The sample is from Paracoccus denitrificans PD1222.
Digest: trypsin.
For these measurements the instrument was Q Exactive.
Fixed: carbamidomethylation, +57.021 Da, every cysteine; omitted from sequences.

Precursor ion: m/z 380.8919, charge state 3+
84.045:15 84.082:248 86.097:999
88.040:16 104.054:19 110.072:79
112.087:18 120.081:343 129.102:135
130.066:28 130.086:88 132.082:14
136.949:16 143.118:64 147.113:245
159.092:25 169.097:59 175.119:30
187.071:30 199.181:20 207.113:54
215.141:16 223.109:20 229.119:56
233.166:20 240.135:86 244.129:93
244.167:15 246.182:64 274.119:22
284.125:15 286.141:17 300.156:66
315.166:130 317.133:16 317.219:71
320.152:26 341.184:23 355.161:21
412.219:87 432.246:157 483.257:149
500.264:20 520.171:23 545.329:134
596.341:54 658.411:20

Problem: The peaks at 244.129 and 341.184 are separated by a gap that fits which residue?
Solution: They sit 97.055 apart, and that matches proline (P) (residue mass 97.053).

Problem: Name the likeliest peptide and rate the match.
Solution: KDPAALLDAVK, probability 99%

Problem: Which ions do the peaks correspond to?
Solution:
84.082	immonium K-NH3
86.097	immonium L/I
88.040	immonium D
129.102	y1-H2O
130.086	y1-NH3
147.113	y1
169.097	int(PA)
187.071	int(DA)
229.119	int(LD)
240.135	int(PAA)
244.129	b2
246.182	y2
284.125	int(DPA)
286.141	int(DAV)
300.156	int(LDA)
317.219	y3
341.184	b3
355.161	int(DPAA)
412.219	b4
432.246	y4
483.257	b5
545.329	y5
596.341	b6
658.411	y6

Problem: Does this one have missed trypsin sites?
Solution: Total missed: 1 (after K1).

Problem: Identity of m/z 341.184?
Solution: It is b3 at m/z 341.184: the first 3 residues (KDP), charge 1+.